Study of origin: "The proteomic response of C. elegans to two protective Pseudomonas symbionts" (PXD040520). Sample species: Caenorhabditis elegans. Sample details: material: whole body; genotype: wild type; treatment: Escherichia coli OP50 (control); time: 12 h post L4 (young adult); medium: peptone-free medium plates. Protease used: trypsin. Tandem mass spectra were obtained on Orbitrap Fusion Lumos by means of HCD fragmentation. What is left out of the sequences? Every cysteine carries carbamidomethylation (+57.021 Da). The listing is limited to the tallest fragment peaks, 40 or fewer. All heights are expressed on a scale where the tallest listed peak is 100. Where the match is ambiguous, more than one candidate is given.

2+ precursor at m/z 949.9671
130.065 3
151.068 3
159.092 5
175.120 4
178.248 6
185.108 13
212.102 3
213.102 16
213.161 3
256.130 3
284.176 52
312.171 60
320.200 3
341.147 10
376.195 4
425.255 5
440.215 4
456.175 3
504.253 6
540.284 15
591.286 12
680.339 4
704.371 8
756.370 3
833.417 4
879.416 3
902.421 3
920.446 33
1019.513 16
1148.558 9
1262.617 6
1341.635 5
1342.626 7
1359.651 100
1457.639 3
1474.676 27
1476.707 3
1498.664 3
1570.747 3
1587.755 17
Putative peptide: (+26.02)-VWLDPNEVSEISGANSR 80%; or none of these 20%
Precursor neutral mass: 1897.920 Da
Peaks accounted for: Imm-W (159.092); y(1)+ (175.120); internal PN (212.102); a(2)+ (284.176); b(2)+ (312.171); internal PNE (341.147); y(3)+ (376.195); b(3)+ (425.255); internal LDPN (440.215); internal DPNE (456.175); y(5)+ (504.253); b(4)+ (540.284); y(6)+ (591.286); y(13)++ (680.339); y(7)+ (704.371); y(8)+ (833.417); y(9)+ (920.446); y(10)+ (1019.513); y(11)+ (1148.558); y(13)-H2O+ (1341.635); y(13)-NH3+ (1342.626); y(13)+ (1359.651); y(14)-NH3+ (1457.639); y(14)+ (1474.676); y(15)-NH3+ (1570.747); y(15)+ (1587.755)